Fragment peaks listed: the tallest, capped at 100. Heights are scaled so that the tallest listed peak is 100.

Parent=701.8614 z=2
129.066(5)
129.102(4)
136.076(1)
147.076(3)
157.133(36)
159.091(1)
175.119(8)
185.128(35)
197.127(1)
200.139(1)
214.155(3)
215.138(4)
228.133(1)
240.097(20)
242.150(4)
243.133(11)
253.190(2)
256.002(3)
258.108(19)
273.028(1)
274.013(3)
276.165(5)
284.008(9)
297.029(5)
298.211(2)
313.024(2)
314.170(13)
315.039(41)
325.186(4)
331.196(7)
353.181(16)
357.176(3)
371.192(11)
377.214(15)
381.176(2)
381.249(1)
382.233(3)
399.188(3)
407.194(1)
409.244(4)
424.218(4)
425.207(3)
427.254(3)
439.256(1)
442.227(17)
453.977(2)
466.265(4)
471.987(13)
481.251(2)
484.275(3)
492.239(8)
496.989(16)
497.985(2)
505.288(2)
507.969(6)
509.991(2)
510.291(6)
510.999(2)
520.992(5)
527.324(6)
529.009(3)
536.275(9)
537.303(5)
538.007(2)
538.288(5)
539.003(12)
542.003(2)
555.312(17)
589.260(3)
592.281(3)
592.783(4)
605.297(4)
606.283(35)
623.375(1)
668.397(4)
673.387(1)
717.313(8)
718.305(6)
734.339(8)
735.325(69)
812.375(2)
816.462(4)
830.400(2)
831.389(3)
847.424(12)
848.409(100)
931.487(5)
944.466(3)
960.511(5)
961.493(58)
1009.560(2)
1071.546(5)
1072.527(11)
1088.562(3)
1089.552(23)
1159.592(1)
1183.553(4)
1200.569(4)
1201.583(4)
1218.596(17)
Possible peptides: {"ALEQLLENN[Deamidated]TTR": "98%"}
Formula: C58H99N17O23; Calculated monoisotopic mass: 1401.7100 Da; Mass error: -1.2 ppm; Explained intensity: 69%; Cleavages seen: 10 of 11; Organism: Homo sapiens; Measured neutral mass: 1401.708 Da; Stretches of unproven order: A1-L2
Interpreted peaks: 848.409 [y7], 735.325 [y6], 961.493 [y8], 157.133 [a2], 185.128 [b2], 606.283 [y5], 1089.552 [y9], 240.097 [internal EQ-18], 258.108 [internal EQ], 1218.596 [y10], 555.312 [b5], 442.227 [b4], 353.181 [internal LEQ-18], 377.214 [y3], 314.170 [b3], 1072.527 [y9-17], 371.192 [internal LEQ], 243.133 [internal LE], 536.275 [y9-18(2+)], 717.313 [y6-18], 175.119 [y1], 492.239 [y4], 718.305 [y6-17], 276.165 [y2], 537.303 [b5-18], 1071.546 [y9-18], 538.288 [b5-17], 215.138 [internal LE-28], 424.218 [b4-18], 242.150 [internal QL], 668.397 [b6], 831.389 [y7-17], 357.176 [internal LEN], 589.260 [y5-17], 944.466 [y8-17], 214.155 [internal QL-28], 484.275 [internal LEQL], 425.207 [b4-17], 481.251 [y8(2+)], 830.400 [y7-18]

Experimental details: The sample was obtained from Homo sapiens. Proteolysis: trypsin. Dissociation method: HCD.